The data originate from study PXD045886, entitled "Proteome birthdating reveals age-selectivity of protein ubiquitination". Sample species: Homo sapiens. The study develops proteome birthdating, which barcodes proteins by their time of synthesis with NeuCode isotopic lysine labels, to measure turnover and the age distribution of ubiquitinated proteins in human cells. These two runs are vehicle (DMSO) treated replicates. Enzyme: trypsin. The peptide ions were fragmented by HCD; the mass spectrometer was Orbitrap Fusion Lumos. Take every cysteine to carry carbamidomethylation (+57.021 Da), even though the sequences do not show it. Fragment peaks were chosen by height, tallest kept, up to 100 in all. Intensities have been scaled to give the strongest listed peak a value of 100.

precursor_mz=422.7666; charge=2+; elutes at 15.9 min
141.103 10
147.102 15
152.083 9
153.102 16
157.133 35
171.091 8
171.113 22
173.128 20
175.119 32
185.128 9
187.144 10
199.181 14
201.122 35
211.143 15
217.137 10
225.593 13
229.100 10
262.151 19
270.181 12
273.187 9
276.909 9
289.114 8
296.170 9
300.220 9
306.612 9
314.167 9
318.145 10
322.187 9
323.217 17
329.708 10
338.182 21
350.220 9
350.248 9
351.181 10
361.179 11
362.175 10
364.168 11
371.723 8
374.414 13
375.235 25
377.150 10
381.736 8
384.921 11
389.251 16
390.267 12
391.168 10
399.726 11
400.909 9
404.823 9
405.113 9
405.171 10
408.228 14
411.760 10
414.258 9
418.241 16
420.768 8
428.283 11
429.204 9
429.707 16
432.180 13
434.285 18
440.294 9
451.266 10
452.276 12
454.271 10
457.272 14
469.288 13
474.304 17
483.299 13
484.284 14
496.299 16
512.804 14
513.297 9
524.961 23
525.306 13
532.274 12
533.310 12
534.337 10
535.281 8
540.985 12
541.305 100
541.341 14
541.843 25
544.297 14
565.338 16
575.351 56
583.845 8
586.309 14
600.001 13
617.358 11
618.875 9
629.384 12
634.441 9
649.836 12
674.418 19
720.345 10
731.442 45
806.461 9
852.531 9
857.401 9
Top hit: IGVTVLSR
Probability: 95%
Other contenders: LGVTVLSR [5%]
Leucine and isoleucine cannot be told apart here.
Chemical formula: C37H69N11O11 | Theoretical neutral mass: 843.5178 Da | Precursor mass error: +1.0 ppm | Matched intensity: 19% | Cleavages seen: 7 of 7 | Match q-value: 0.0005 | Neutral mass: 843.519 Da
Identified fragments, assuming the first: 575.351 (y5), 731.442 (y7), 175.119 (y1), 375.235 (y3), 171.113 (b2), 262.151 (y2), 674.418 (y6), 474.304 (y4), 153.102 (b2-H2O), 457.272 (y4-NH3), 270.181 (b3)